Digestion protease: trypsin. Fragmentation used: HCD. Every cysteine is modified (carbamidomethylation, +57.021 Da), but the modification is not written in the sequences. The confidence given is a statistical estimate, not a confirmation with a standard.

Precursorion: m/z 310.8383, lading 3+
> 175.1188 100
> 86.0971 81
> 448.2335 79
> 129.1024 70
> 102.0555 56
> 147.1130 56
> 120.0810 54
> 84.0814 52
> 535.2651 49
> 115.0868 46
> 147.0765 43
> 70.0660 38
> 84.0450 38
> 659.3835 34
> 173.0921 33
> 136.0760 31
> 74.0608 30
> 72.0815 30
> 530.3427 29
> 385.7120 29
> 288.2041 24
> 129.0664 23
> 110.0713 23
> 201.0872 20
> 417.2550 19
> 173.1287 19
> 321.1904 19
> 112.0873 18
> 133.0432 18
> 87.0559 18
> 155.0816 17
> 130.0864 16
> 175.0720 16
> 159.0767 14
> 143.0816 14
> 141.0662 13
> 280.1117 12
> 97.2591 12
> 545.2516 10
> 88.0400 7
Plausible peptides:
#1 AAEELNKR - very high, 99%
Mods: none
Molecular formula: C38H67N13O14
Share of listed intensity explained: 42%
Cleavages seen: 5 of 7
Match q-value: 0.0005
Peak annotations:
> 175.1188 100 (y1)
> 86.0971 81 (L/I immonium)
> 448.2335 79 (?)
> 129.1024 70 (?)
> 102.0555 56 (E immonium)
> 147.1130 56 (?)
> 120.0810 54 (?)
> 84.0814 52 (K-NH3 immonium)
> 535.2651 49 (?)
> 115.0868 46 (a2)
> 147.0765 43 (?)
> 70.0660 38 (?)
> 84.0450 38 (E-H2O immonium)
> 659.3835 34 (y5)
> 173.0921 33 (?)
> 136.0760 31 (?)
> 74.0608 30 (?)
> 72.0815 30 (?)
> 530.3427 29 (y4)
> 385.7120 29 (y6-H2O++)
> 288.2041 24 (?)
> 129.0664 23 (?)
> 110.0713 23 (?)
> 201.0872 20 (?)
> 417.2550 19 (y3)
> 173.1287 19 (?)
> 321.1904 19 (y5-H2O++)
> 112.0873 18 (R-NH3 immonium)
> 133.0432 18 (?)
> 87.0559 18 (N immonium)
> 155.0816 17 (?)
> 130.0864 16 (?)
> 175.0720 16 (?)
> 159.0767 14 (?)
> 143.0816 14 (b2)
> 141.0662 13 (?)
> 280.1117 12 (?)
> 97.2591 12 (?)
> 545.2516 10 (?)
> 88.0400 7 (?)